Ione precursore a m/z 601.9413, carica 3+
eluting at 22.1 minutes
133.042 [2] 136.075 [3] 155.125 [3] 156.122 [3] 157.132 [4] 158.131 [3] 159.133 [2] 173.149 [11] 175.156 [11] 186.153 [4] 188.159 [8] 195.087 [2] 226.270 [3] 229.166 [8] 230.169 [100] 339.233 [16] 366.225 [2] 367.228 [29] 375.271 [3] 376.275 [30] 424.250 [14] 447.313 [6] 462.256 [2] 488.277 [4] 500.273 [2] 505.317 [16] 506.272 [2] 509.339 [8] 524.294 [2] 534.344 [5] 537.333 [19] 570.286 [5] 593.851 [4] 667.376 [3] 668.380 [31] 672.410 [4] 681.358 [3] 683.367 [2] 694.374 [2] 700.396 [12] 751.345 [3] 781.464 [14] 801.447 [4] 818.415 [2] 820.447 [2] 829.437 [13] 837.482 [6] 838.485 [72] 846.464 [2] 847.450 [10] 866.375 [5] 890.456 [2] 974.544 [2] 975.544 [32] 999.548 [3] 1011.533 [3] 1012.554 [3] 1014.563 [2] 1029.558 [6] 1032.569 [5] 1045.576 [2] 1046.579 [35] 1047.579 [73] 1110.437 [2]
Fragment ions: {"376.275": "y1+ +K[TMT6plex]", "447.313": "y2+ +A", "534.344": "y3+ +S", "694.374": "y4+ +C[Carbamidomethyl]", "462.256": "b2+ +[TMT6plex]-TM", "751.345": "b5+ +SSD", "866.375": "b6+ +D", "1110.437": "b8+ +ED", "133.042": "imm. C(cam)", "230.169": "tag ion"}
Peptide call: [TMT6plex]-TMSSDDEDC[Carbamidomethyl]SAK[TMT6plex]
Posterior probability: 90%
Modifications: a TMT 6/10/11-plex tag on the N-terminus, carbamidomethylation on C9 and a TMT 6/10/11-plex tag on K12
Chemical formula: C65[13C]8H120N16[15N]2O30S2
Calculated monoisotopic mass: 1802.8068 Da
Precursor error: -2.6 ppm
Intensity explained: 23%
Bonds covered: 7 of 11
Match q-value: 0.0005
Source protein: Integrator complex subunit 10 (INTS10, Q9NVR2)
Residues: 379-390
Taxon: Homo sapiens
Observed mass: 1802.802 Da

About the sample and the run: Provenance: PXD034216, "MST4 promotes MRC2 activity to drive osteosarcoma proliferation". Source organism: Homo sapiens. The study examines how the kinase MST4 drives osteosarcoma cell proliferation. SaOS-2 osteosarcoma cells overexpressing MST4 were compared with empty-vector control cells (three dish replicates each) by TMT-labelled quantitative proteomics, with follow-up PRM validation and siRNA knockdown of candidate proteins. Sample details: strain: SaOS-2; material: osteosarcoma cells; tmt mix: MST4 overexpression and empty vector control, three replicates each. Proteins were digested with trypsin. Precursors were fragmented using HCD; instrument: Orbitrap Fusion.